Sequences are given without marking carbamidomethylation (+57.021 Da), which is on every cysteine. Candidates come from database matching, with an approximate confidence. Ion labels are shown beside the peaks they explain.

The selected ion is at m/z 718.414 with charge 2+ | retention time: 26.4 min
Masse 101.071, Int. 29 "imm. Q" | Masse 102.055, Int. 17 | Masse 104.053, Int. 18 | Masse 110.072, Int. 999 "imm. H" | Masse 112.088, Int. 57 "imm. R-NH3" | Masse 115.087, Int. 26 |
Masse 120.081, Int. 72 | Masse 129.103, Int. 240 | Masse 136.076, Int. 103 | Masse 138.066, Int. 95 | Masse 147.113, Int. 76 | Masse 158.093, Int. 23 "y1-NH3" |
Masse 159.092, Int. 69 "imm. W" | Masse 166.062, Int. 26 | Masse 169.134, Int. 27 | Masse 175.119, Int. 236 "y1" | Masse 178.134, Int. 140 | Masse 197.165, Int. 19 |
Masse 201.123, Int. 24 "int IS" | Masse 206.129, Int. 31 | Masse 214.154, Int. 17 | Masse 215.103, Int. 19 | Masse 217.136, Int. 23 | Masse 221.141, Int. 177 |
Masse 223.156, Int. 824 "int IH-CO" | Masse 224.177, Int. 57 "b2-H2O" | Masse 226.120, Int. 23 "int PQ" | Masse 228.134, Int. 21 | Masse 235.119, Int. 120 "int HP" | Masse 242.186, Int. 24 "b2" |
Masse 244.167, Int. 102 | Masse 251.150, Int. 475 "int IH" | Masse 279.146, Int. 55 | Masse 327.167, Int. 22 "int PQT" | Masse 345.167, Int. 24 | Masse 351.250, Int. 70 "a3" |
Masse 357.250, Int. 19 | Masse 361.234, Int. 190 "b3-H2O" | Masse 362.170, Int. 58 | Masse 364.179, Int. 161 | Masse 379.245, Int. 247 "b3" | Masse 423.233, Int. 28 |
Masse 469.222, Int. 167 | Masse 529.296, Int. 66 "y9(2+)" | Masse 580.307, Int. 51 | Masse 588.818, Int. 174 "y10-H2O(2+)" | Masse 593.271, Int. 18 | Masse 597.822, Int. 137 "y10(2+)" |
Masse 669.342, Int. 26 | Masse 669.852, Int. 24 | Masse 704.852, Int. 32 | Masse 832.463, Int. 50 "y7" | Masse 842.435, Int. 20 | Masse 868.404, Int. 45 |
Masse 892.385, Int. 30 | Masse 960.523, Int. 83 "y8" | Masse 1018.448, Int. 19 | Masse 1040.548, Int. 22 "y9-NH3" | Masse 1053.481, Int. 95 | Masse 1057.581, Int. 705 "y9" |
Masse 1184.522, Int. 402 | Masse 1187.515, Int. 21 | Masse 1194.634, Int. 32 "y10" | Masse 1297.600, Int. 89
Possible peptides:
1) KIHPQTIISGWR | 90%
Chemical formula: C66H106N20O16; Bonds covered: 5 of 11; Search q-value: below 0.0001; Measured neutral mass: 1434.813 Da

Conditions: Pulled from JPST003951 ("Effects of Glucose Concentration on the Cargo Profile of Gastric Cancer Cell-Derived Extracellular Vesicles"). The sample was prepared from Mus musculus. Sample conditions: strain: GAN-KP gastric cancer cells; material: extracellular vesicles from conditioned medium. The proteins had been digested by trypsin. Tandem mass spectra were obtained on Q Exactive.